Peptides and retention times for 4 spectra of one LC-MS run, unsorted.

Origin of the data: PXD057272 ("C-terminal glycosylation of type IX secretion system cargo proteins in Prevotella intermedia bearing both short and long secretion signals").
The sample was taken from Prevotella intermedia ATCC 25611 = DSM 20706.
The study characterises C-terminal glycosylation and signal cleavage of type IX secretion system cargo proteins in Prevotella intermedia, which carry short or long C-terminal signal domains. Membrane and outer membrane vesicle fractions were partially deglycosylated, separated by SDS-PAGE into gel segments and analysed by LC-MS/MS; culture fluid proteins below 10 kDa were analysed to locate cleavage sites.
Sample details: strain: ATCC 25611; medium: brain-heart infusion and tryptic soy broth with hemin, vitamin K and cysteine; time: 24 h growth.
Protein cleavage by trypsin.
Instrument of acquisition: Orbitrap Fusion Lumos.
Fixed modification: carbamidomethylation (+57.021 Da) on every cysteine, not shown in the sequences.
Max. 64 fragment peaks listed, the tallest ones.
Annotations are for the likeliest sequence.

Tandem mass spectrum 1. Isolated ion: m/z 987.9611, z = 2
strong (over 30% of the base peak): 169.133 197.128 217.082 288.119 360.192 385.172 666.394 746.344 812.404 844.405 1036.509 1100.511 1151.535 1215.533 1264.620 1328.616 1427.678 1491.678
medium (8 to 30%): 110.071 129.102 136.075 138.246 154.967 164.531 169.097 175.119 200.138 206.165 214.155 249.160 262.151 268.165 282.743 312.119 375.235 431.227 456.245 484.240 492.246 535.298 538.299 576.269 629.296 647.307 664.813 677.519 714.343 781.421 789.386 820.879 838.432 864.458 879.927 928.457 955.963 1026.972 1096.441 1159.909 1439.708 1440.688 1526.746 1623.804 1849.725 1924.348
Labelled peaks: 175.12: y1 +R | 262.15: y2 +S | 375.24: y3 +L | 538.30: y4 +Y | 666.39: y5 +K | 781.42: y6 +N(+0.98) | 928.46: y7 +M(+15.99) | 1100.51: y9 +GD | 1215.53: y10 +D | 1328.62: y11 +I | 664.81: y11^2+ | 1491.68: y12 +Y | 746.34: y12^2+ | 844.41: y14^2+ +PV | 879.93: y15^2+ +A | 217.08: b2 +TD | 288.12: b3 +A | 385.17: b4 +P | 484.24: b5 +V | 647.31: b6 +Y | 864.46: y7-CH4SO | 1036.51: y9-CH4SO | 1151.54: y10-CH4SO | 1264.62: y11-CH4SO | 1427.68: y12-CH4SO | 714.34: y12-CH4SO^2+ | 1526.75: y13-CH4SO | 1623.80: y14-CH4SO | 812.40: y14-CH4SO^2+ | 629.30: b6-H2O | 456.25: a5 | 955.96: p-CH4SO^2+ | 169.10: internal AP | 169.13: internal PV-CO | 197.13: internal PV | 268.17: internal APV | 360.19: internal PVY | 431.23: internal APVY | 136.08: Y immonium
Match: TDAPVYIDGDM(+15.99)N(+0.98)KYLSR (very strong)
Eluted at 34.9 min

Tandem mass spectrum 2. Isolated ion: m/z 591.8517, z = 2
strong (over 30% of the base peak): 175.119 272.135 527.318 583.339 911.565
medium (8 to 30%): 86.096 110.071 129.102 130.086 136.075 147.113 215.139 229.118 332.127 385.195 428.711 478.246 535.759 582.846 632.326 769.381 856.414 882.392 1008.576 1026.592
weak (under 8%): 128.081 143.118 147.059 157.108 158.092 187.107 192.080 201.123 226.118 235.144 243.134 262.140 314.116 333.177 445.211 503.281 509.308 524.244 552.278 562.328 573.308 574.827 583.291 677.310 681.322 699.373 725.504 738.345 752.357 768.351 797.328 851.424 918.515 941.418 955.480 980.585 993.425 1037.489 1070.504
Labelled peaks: 175.12: y1 +R | 725.50: y6 | 911.57: y8 +GE | 1026.59: y9 +N(+0.98) | 272.14: b2 +RN(+0.98) | 699.37: b6 | 1008.58: b9 +PVI | 157.11: y1-H2O | 158.09: y1-NH3 | 980.59: a9 | 582.85: p-H2O^2+ | 583.34: p-NH3^2+ | 215.14: internal EL-CO | 243.13: internal EL | 86.10: L/I immonium
Match: RN(+0.98)GELKPVIR (very strong)
Eluted at 23.0 min

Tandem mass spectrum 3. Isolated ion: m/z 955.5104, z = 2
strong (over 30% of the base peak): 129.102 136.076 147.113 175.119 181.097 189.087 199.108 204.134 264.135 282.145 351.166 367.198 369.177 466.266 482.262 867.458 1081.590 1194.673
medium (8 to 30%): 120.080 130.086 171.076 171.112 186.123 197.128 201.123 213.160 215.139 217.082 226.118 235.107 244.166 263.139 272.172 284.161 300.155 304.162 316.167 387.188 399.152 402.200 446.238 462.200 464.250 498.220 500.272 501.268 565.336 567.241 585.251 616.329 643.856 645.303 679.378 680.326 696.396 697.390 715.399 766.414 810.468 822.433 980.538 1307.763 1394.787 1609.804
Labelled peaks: 147.11: y1 +K | 204.13: y2 +G | 367.20: y3 +Y | 466.27: y4 +V | 565.34: y5 +V | 679.38: y6 +N | 766.41: y7 +S | 867.46: y8 +T | 980.54: y9 +I | 1081.59: y10 +T | 1194.67: y11 +L | 1307.76: y12 +I | 1394.79: y13 +S | 217.08: b2 +SE | 129.10: y1-H2O | 130.09: y1-NH3 | 186.12: y2-H2O | 482.26: y9-NH3^2+ | 498.22: b5-H2O | 585.25: b6-H2O | 189.09: a2 | 171.11: internal PT-CO | 181.10: internal PT-H2O | 197.13: internal LT-H2O | 199.11: internal PT | 201.12: internal SI | 215.14: internal LT | 263.14: internal VY | 282.15: internal PTT-H2O | 300.16: internal PTT | 387.19: internal PTTS | 402.20: internal TSNV | 500.27: internal PTTSI | 136.08: Y immonium
Match: SEPTTSILTITSNVVYGK (very strong)
Eluted at 49.0 min

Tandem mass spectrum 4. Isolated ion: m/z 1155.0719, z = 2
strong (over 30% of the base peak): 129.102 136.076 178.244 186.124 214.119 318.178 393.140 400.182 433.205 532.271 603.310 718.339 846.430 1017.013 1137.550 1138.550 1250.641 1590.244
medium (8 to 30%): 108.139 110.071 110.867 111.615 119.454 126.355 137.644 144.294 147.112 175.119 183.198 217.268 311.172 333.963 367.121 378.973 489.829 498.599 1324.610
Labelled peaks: 147.11: y1 +K | 318.18: y3 +GN | 433.21: y4 +N(+0.98) | 532.27: y5 +V | 603.31: y6 +A | 718.34: y7 +D | 846.43: y8 +K | 1137.55: y10 +YQ | 1250.64: y11 +I | 214.12: b2 +NV | 400.18: b4 +AD | 129.10: y1-H2O | 186.12: a2 | 136.08: Y immonium | 1138.55: y10 isotope
Match: NVADLTANM(+15.99)IIYQKDAVN(+0.98)GNK (very strong)
Eluted at 37.5 min